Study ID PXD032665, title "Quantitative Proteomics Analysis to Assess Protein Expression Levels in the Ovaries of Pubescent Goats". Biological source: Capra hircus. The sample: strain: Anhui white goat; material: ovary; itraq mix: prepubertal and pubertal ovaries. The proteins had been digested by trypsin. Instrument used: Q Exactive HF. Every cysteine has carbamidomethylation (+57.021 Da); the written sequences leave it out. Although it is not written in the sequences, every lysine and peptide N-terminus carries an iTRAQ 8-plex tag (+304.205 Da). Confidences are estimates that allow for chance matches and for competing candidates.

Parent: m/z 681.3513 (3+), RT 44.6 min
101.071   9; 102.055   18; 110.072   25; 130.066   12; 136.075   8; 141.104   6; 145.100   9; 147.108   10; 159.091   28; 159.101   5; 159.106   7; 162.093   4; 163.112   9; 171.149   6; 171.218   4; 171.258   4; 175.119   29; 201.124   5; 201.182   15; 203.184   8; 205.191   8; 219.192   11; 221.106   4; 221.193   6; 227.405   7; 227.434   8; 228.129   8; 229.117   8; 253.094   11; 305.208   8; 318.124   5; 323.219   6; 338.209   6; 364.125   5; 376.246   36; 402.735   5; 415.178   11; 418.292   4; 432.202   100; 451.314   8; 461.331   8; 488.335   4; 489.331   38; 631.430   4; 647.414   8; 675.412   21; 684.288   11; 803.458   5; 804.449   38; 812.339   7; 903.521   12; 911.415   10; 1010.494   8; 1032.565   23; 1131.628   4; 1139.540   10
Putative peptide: ALWEVEVVQHDPCR [secure, 99%]
PTMs: only the fixed ones; Monoisotopic mass: 2041.0358 Da; Error: -1.8 ppm; Bond coverage: 11 of 13; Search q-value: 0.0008; Order not fixed by the main ion series: H10-D11, P12-C13
Assigned peaks: y1 (175.119) | y3 (432.202) | y5 (684.288) | y6 (812.339) | y7 (911.415) | y8 (1010.494) | y9 (1139.540) | b1 (376.246) | b2 (489.331) | b3 (675.412) | b4 (804.449) | b5 (903.521) | b6 (1032.565) | b7 (1131.628) | y2-NH3 (318.124) | y3-NH3 (415.178) | a2 (461.331) | a3 (647.414) | internal EV-CO (201.124) | internal EV (229.117) | internal HD (253.094) | imm Q (101.071) | imm E (102.055) | imm H (110.072) | imm W (159.091)